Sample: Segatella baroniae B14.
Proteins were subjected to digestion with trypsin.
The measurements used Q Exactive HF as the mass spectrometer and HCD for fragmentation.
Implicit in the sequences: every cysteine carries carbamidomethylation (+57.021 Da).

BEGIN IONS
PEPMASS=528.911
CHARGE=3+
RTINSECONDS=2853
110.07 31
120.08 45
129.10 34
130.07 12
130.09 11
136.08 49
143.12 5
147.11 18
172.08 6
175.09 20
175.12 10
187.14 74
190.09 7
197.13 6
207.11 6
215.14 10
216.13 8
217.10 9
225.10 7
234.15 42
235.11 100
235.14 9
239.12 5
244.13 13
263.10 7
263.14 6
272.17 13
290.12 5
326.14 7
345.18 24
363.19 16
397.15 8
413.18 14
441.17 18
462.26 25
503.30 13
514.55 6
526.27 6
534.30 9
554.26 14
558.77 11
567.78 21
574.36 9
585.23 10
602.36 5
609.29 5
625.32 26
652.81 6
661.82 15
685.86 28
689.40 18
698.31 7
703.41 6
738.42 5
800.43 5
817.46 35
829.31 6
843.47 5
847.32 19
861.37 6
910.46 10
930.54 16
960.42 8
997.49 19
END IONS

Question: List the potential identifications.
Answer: DFSTHSGDIYVESK [0.99]

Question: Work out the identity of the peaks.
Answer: 235.11 a2, 136.08 Imm-Y, 120.08 Imm-F, 234.15 y2, 129.10 y1-18, 110.07 Imm-H, 625.32 y5, 462.26 y4, 345.18 y3-18, 567.78 y10^2, 997.49 y9, 847.32 b8, 147.11 y1, 363.19 y3, 661.82 y12^2, 413.18 int STHS, 558.77 y10-18^2, 130.09 y1-17, 910.46 y8, 235.14 int YV-28, 216.13 y2-18, 397.15 int HSGD, 326.14 int STH, 225.10 int HS, 263.10 b2, 829.31 b8-18, 652.81 y12-18^2, 263.14 int YV, 609.29 y11-18^2, 239.12 int TH
Likely also present: TLSTDHIQSVTINR/3 at m/z 528.95, with 175.12 y1, 215.14 b2, 503.30 y4, 602.36 y5, 689.40 y6, 817.46 y7, 930.54 y8